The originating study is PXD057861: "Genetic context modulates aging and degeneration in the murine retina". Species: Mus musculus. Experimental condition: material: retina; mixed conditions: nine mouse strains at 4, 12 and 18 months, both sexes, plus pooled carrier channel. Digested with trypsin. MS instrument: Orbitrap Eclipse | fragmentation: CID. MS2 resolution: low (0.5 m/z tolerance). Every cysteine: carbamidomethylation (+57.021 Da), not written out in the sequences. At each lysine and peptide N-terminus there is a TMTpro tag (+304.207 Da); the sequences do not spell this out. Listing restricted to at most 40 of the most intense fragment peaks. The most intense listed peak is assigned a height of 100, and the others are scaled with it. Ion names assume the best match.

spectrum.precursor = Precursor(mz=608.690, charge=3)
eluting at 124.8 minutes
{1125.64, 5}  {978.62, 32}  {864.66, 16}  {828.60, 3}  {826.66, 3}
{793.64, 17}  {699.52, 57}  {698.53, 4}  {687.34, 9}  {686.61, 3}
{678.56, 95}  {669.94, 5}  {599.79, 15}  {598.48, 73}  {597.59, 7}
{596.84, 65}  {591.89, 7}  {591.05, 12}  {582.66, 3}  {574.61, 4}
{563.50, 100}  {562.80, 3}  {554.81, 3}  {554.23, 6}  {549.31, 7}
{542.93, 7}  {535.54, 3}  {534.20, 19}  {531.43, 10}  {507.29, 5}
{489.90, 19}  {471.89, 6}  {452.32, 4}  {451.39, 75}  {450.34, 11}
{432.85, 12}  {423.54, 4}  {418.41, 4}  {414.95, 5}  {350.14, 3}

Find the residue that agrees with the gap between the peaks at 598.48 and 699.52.
The gap amounts to 101.04; the matching residue is threonine (T) at residue mass 101.05.

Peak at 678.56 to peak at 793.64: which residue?
A gap of 115.08 fits aspartate (D), residue mass 115.03.

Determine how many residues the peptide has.
Its length is 10 residues.

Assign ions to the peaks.
418.41 = b1; 432.85 = b5^2; 451.39 = y1; 452.32 = y1 iso1; 471.89 = y5-H2O^2; 489.90 = b6^2; 531.43 = b2; 563.50 = b7^2; 598.48 = y2; 678.56 = b3; 687.34 = b9^2; 699.52 = y3; 793.64 = b4; 828.60 = y4-H2O; 864.66 = b5; 978.62 = b6; 1125.64 = b7

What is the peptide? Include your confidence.
LIFDANFTFK [99%]

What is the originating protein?
Arsenite methyltransferase (As3mt, Q91WU5), residues 287 to 296.

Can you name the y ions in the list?
y1, y2 and y3.